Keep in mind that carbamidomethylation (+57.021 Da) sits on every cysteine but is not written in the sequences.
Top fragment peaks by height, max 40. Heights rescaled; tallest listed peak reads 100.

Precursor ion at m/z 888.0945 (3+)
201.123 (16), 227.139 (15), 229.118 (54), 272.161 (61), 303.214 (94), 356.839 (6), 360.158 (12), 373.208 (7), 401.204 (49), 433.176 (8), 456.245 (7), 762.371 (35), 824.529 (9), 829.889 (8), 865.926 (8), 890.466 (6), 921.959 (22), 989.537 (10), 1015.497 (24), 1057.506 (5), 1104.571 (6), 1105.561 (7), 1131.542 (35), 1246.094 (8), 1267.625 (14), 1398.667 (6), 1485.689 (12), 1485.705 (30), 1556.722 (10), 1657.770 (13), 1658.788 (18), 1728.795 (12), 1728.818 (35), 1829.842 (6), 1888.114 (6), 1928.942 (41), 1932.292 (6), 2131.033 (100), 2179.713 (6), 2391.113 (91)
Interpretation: TAVEMTTSLATASMYDVKSQEDKR
Match probability: 98%
Formula: C110H184N30O42S2 | Theoretical neutral mass: 2661.2626 Da | Mass error: -0.3 ppm | Intensity explained: 82% | Bond coverage: 16 of 23 | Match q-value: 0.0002 | Protein match: Putative ferredoxin-dependent sulfite reductase (sir, A0A060HMR1) | Protein positions: 297-320 | Measured neutral mass: 2661.262 Da
Interpreted peaks:
201.123 16 internal SL
227.139 15 ?
229.118 54 internal VE
272.161 61 b3
303.214 94 y2
356.839 6 ?
360.158 12 internal VEM
373.208 7 a4
401.204 49 b4
433.176 8 ?
456.245 7 ?
762.371 35 y6
824.529 9 ?
829.889 8 ?
865.926 8 ?
890.466 6 y7
921.959 22 ?
989.537 10 y8
1015.497 24 y18++
1057.506 5 y19-NH3++
1104.571 6 y9
1105.561 7 ?
1131.542 35 y20++
1246.094 8 ?
1267.625 14 y10
1398.667 6 y11
1485.689 12 ?
1485.705 30 y12
1556.722 10 y13
1657.770 13 y14
1658.788 18 ?
1728.795 12 ?
1728.818 35 y15
1829.842 6 ?
1888.114 6 ?
1928.942 41 y17
1932.292 6 ?
2131.033 100 y19
2179.713 6 ?
2391.113 91 y21

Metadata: The analysed material came from Nitrososphaera viennensis EN76. Conditions of this sample: strain: EN76; material: cells; treatment: copper limitation (TETA chelator); time: 13 days; extract: TRIzol protein extract. The protein sample was treated with trypsin for digestion. Instrument = Q Exactive Plus. Fragments with a clear isotope pattern were recalculated as singly charged ions.